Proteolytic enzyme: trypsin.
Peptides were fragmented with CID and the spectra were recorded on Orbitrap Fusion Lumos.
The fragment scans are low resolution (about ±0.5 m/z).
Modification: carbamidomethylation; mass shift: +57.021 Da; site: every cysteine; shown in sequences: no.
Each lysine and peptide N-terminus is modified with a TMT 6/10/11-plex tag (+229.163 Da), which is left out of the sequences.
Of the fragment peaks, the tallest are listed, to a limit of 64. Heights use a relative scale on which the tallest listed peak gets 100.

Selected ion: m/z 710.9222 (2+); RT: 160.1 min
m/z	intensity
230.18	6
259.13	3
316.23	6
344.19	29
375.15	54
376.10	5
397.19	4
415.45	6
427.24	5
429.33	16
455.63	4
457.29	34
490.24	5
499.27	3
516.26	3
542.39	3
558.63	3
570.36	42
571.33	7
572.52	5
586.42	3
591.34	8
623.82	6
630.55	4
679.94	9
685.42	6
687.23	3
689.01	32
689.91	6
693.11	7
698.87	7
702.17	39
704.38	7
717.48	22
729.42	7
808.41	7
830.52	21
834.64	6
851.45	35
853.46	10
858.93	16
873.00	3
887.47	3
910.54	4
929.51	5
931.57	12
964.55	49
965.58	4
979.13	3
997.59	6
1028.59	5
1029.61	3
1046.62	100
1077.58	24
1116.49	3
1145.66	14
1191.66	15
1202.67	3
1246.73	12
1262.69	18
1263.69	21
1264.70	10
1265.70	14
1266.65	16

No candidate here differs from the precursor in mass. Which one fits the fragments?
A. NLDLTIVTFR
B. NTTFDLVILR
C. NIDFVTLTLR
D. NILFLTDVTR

It's D: NILFLTDVTR.

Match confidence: 99%
Peak identities: 375.15: y3 +VTR; 490.24: y4 +D; 591.34: y5 +T; 704.38: y6 +L; 851.45: y7 +F; 964.55: y8 +L; 1077.58: y9 +I; 344.19: b1 +N; 457.29: b2 +I; 570.36: b3 +L; 717.48: b4 +F; 830.52: b5 +L; 931.57: b6 +T; 1046.62: b7 +D; 1145.66: b8 +V; 1246.73: b9 +T; 259.13: y2-NH3; 1028.59: b7-H2O; 316.23: a1; 429.33: a2; 542.39: a3; 702.17: p-H2O^2; 376.10: y3 isotope; 571.33: b3 isotope; 965.58: y8 isotope